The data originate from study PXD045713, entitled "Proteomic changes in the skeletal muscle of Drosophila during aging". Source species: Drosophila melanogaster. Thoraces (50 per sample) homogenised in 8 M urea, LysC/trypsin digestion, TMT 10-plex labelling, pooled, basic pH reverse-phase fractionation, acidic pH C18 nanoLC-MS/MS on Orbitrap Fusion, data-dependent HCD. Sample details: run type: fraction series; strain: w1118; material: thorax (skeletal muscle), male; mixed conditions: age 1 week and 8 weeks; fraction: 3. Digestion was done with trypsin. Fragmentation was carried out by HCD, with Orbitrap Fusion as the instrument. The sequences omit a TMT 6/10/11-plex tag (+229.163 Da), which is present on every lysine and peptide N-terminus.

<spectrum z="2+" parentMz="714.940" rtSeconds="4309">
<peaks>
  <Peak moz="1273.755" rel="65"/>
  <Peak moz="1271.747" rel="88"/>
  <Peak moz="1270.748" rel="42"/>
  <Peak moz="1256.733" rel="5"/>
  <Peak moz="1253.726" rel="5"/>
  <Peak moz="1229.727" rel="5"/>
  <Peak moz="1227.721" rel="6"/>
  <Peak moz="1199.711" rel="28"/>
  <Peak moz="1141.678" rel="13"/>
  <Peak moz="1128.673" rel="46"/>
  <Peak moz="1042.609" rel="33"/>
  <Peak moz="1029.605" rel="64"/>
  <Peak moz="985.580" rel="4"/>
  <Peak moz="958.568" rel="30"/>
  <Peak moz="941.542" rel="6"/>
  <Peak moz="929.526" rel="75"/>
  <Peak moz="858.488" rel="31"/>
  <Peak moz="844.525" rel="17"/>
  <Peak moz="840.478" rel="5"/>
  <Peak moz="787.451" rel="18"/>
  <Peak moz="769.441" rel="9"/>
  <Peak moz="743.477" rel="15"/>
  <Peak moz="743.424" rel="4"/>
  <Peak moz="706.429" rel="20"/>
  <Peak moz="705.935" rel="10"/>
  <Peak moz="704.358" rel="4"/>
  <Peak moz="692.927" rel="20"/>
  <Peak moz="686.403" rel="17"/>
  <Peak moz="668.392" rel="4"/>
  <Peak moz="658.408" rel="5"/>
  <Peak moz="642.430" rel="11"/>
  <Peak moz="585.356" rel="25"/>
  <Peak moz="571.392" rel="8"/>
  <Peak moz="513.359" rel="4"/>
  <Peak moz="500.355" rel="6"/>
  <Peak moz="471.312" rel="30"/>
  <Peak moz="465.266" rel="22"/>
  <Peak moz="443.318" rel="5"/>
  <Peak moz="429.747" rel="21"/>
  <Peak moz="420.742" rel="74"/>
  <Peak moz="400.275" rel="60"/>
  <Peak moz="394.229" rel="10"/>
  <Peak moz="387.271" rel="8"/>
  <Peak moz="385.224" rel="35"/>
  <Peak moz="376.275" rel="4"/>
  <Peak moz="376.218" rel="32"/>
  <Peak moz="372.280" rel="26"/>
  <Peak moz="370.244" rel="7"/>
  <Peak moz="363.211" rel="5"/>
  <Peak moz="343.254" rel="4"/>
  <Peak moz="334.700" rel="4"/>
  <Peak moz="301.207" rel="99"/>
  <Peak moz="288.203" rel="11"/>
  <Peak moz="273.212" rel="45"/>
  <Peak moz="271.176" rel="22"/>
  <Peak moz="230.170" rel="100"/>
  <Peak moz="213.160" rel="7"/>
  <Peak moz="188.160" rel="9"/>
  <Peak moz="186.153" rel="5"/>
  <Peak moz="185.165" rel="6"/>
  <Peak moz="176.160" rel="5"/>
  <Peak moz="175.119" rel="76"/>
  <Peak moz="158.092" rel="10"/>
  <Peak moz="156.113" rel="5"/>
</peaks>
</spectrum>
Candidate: AVANTTAALVLR
Confidence in the match: very strong
Mods: only the fixed ones | Molecular formula: C60[13C]4H114N17[15N]O18 | Monoisotopic mass: 1427.8663 Da | Explained intensity: 66% | Cleavages seen: 11 of 11 | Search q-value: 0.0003 | Residues the ladder does not order: none
Peak annotations: {"y1": 175.119, "y2": 288.203, "y3": 387.271, "y4": 500.355, "y5": 571.392, "y6": 642.430, "y7": 743.477, "y8": 844.525, "y9": 958.568, "y10": 1029.605, "y11": 1128.673, "b1": 301.207, "b2": 400.275, "b3": 471.312, "b4": 585.356, "b5": 686.403, "b6": 787.451, "b7": 858.488, "b8": 929.526, "b9": 1042.609, "b10": 1141.678, "y1-NH3": 158.092, "y2-NH3": 271.176, "y3-NH3": 370.244, "y9-NH3": 941.542, "b5-H2O": 668.392, "b6-H2O": 769.441, "b7-H2O": 840.478, "a1": 273.212, "a2": 372.280, "a3": 443.318, "a5": 658.408, "precursor-H2O^2": 705.935, "precursor-NH3^2": 706.429, "internal LV-CO": 185.165, "internal LV": 213.160, "tag ion": 230.170}